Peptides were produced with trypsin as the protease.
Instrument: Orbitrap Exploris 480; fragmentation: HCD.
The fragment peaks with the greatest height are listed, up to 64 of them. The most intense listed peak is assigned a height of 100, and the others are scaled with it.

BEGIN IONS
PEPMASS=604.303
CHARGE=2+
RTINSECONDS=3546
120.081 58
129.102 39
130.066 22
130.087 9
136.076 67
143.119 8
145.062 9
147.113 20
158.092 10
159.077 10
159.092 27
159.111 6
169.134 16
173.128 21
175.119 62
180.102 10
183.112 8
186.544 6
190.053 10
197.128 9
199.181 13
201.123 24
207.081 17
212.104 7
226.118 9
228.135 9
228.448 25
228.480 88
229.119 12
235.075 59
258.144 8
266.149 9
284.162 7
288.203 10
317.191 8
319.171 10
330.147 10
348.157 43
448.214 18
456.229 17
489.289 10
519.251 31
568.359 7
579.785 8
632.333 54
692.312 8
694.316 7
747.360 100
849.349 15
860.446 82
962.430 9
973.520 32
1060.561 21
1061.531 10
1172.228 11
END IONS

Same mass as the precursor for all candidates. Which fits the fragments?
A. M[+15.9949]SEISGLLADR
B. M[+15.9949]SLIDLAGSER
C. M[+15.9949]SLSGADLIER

Choice B, M[+15.9949]SLIDLAGSER. The matched b and y ions number 4 for A, 9 for B and 6 for C.

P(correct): 99%
Peak identities: 175.119 (y1 +R), 448.214 (y4 +GSE), 519.251 (y5 +A), 632.333 (y6 +L), 747.360 (y7 +D), 860.446 (y8 +I), 1060.561 (y10 +SL), 235.075 (b2 +M[+15.9949]S), 348.157 (b3 +L), 158.092 (y1-NH3), 284.162 (b3-CH4SO), 330.147 (b3-H2O), 207.081 (a2), 145.062 (int(GS)), 173.128 (int(SL-CO)), 183.112 (int(SL-H2O)), 201.123 (int(SL)), 229.119 (int(ID))